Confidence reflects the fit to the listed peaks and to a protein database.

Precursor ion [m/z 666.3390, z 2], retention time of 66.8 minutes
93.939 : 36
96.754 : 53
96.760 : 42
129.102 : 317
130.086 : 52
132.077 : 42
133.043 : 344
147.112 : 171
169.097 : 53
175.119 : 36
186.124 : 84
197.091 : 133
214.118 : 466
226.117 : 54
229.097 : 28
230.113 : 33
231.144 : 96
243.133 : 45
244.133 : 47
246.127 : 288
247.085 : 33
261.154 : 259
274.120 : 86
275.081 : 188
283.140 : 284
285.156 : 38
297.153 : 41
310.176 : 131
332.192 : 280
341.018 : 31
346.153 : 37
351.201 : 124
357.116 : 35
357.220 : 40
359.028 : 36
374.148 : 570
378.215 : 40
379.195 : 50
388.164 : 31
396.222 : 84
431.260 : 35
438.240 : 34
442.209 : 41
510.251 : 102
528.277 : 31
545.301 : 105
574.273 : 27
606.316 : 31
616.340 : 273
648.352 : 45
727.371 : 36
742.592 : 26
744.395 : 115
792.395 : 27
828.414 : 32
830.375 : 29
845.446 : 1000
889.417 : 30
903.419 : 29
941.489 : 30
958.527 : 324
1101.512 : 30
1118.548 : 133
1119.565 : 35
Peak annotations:
147.112	y1 +K
261.154	y2 +N
332.192	y3 +A
431.260	y4 +V
545.301	y5 +N
616.340	y6 +A
744.395	y7 +Q
845.446	y8 +T
958.527	y9 +I
214.118	b2 +VN
374.148	b3 +C[Carbamidomethyl]
129.102	y1-H2O
130.086	y1-NH3
528.277	y5-NH3
727.371	y7-NH3
828.414	y8-NH3
197.091	b2-NH3
186.124	a2
346.153	a3
230.113	internal-TQ
246.127	internal-C[Carbamidomethyl]I-CO
247.085	internal-NC[Carbamidomethyl]-CO
274.120	internal-C[Carbamidomethyl]I
275.081	internal-NC[Carbamidomethyl]
285.156	internal-ANV
388.164	internal-NC[Carbamidomethyl]I
133.043	imm(C(cam))
Candidate sequences:
- VNC[Carbamidomethyl]ITQANVANK	99%
Modified residues: carbamidomethylation on C3
Formula: C54H94N18O19S
Calculated monoisotopic mass: 1330.6663 Da
Explained intensity: 72%
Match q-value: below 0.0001
Protein match: Thioredoxin domain-containing protein (TRIADDRAFT_37324, B3RRE2)
Residues: 58-69
Order not shown by the fragments: V1-N2

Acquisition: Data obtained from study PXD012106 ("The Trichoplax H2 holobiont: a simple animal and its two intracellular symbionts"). The specimen is from Trichoplax sp. H2. The sample: material: whole animals. The proteins were cleaved with trypsin. Instrument: Q Exactive; fragmentation: HCD.